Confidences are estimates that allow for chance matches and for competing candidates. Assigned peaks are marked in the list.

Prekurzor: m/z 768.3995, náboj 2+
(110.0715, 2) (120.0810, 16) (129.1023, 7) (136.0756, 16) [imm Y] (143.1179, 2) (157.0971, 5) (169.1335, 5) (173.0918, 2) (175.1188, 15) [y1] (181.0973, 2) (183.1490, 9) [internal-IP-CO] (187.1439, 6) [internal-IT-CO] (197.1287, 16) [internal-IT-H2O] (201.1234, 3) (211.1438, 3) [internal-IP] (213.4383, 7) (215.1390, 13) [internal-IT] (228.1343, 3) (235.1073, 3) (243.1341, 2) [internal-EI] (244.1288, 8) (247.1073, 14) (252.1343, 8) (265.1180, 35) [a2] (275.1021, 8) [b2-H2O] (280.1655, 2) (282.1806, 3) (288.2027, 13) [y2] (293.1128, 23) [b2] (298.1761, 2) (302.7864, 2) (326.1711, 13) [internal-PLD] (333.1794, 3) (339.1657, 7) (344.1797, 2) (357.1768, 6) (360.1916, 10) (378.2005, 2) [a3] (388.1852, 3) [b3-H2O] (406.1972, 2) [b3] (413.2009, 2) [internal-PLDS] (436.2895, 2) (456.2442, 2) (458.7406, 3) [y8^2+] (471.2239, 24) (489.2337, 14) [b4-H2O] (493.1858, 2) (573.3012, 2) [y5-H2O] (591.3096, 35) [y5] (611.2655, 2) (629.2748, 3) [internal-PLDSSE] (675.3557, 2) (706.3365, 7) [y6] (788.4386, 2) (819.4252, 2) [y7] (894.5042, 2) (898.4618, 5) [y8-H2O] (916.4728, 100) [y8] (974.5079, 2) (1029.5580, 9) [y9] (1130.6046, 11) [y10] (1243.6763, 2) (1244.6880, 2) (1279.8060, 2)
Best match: EYITIPLDSSEIR
Posterior probability: 99%
Other candidates: none in contention
Formula: C68H110N16O24
Precursor mass error: -2.2 ppm
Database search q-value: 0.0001
Protein's organism: Saccharomyces cerevisiae
Residues the ladder does not order: E1-Y2, S9-E11

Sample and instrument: The origin of the sample is Saccharomyces cerevisiae. Conditions of this sample: medium: YPD. The proteins underwent trypsin digestion. The experiment used Q Exactive HF as its mass spectrometer.